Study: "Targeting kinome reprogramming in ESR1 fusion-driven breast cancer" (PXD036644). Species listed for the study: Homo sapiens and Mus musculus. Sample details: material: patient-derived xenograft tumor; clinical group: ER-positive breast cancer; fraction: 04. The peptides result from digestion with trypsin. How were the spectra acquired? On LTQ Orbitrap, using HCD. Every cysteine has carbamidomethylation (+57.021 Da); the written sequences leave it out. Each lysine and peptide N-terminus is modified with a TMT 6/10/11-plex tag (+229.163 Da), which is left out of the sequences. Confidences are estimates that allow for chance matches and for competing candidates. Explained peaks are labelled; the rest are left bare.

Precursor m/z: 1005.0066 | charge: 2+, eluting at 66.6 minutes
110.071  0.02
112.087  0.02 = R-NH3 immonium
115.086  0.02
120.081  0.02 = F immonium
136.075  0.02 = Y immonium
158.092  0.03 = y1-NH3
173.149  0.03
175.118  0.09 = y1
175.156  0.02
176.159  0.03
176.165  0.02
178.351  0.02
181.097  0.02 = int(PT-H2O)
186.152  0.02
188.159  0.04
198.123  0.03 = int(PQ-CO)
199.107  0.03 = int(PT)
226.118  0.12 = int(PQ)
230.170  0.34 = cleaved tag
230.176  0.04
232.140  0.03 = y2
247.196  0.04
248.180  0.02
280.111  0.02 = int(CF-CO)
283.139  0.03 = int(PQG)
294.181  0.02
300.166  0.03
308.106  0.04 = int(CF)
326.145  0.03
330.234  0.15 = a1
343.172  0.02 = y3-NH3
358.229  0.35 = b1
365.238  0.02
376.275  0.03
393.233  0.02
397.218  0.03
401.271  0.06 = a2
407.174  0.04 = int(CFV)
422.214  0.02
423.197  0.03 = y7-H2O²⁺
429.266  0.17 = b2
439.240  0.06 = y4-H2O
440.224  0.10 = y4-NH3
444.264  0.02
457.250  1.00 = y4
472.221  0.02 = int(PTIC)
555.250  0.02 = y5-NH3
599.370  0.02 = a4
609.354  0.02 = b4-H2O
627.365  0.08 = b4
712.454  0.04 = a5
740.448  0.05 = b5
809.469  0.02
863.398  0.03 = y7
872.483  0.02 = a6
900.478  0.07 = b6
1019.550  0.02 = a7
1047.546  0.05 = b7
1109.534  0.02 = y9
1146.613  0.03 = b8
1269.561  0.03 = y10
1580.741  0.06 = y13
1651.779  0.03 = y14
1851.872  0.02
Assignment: QAPTICFVYQDPQGR, probability 0.99
Molecular formula: C86[13C]4H138N23[15N]O26S
Cleavages seen: 10 of 14
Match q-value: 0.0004
Neutral mass: 2007.999 Da
Termini: one end was not made by the enzyme
Order not fixed by the main ion series: P3-T4, Y9-D11, P12-Q13